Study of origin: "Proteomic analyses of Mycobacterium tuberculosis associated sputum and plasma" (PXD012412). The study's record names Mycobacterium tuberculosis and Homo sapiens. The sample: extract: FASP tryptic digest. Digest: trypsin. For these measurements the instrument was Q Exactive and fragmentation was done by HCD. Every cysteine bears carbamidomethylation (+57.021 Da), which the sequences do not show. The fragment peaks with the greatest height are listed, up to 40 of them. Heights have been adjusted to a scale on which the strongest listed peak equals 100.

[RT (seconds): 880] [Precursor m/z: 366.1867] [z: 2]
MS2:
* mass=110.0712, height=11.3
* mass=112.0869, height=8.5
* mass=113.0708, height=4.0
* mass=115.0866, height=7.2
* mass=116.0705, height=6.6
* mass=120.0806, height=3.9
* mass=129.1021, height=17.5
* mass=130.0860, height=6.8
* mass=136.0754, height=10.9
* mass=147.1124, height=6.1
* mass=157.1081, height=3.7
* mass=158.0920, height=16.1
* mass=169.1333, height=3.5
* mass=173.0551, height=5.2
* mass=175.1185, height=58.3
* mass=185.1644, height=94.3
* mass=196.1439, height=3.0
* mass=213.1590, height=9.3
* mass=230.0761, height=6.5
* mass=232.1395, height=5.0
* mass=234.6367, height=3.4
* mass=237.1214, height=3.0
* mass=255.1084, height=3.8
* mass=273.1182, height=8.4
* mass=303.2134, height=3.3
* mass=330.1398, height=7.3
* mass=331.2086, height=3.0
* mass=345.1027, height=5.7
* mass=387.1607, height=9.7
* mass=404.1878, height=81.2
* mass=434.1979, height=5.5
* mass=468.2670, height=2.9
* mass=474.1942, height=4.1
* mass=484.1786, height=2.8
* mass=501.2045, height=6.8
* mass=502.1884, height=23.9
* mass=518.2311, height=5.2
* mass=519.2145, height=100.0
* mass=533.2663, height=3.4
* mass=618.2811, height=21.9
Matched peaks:
175.1185,y1
232.1395,y2
404.1878,y4
157.1081,y1-18
158.0920,y1-17
330.1398,y3-17
387.1607,y4-17
230.0761,internal GDG
112.0869,imm R-17
Leading candidate: VVEGDGR
Estimated probability: 0.55
Neutral mass: 730.359 Da